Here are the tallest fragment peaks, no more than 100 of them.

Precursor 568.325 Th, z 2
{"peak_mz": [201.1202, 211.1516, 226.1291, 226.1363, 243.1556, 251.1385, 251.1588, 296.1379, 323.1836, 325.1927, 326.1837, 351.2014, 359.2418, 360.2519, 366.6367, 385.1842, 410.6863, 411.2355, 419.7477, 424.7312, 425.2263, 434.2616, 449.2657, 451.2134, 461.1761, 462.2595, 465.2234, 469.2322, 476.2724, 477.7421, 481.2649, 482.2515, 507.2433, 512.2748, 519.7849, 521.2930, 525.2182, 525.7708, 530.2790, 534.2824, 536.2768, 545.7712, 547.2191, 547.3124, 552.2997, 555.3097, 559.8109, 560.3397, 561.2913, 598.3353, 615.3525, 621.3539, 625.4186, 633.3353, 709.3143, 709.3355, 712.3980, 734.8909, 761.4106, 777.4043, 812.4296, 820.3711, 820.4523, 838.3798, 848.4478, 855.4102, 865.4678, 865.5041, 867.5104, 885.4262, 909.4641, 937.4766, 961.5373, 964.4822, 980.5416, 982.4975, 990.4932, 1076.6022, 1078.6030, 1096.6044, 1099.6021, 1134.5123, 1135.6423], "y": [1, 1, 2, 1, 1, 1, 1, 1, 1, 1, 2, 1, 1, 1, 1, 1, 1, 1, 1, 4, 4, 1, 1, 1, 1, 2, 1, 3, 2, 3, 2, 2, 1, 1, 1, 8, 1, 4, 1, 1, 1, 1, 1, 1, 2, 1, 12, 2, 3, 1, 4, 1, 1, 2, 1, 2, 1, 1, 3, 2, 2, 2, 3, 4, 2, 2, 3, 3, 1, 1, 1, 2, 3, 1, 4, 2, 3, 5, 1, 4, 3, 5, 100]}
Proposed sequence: RNIHQQALR - 98%
PTMs: none; Chemical formula: C47H82N20O13; Monoisotopic mass: 1134.6370 Da; Matched intensity: 54%; Bond coverage: 5 of 8; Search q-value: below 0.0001; Protein's organism: Escherichia coli
Matched peaks: p 1135.6423 | p-NH3 2+ 559.8109 | b4 521.2930 | b7 2+ 424.7312 | y5 615.3525 | a7 820.4523 | y7 865.5041 | b8 961.5373 | b6 777.4043 | b7 848.4478 | b8 2+ 481.2649 | y5-NH3 598.3353 | a2 243.1556 | y3 359.2418

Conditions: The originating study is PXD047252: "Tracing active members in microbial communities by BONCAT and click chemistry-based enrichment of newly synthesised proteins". Organisms in this study: Saccharomyces cerevisiae and Escherichia coli str. K-12 substr. W3110. Recorded for this sample: extract: newly synthesised protein eluate (amino acid-blocked streptavidin beads). Protease used: trypsin. The instrument in this experiment was Bruker Daltonics timsTOF series.